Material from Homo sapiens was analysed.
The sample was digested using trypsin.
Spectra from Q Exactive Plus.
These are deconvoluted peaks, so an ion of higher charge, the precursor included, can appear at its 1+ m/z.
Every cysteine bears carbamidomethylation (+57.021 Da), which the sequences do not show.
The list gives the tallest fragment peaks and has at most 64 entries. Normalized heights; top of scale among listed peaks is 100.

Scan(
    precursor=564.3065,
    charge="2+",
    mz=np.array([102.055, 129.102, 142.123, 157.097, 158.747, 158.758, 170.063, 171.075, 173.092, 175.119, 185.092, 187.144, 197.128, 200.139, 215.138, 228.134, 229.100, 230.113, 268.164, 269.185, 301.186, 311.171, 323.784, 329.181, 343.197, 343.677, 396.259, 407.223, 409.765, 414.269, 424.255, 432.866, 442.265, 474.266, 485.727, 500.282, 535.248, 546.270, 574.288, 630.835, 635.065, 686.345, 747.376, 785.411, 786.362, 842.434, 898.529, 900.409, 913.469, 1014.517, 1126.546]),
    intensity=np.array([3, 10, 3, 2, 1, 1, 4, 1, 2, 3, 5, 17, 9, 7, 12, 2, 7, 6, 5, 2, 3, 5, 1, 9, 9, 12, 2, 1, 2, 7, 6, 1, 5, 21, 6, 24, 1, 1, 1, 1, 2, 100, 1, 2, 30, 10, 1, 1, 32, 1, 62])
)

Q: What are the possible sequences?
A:
1. LTAGVPDTPTR, 0.99

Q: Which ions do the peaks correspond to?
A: y6+ (686.345), y9+ (913.469), y4+ (474.266), a2+ (187.144), b2+ (215.138), y6++ (343.677), int GV-CO (129.102), y8+ (842.434), int TAGV (329.181), b4+ (343.197), b2-H2O+ (197.128), a5+ (414.269), int TAG (230.113), b5-H2O+ (424.255), b5+ (442.265), b3-H2O+ (268.164), y1+ (175.119), int AGV (228.134), y7+ (785.411), int GV (157.097), int TA (173.092), y10+ (1014.517)

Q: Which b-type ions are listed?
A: b2, b4 and b5.

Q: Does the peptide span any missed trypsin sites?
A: It has none.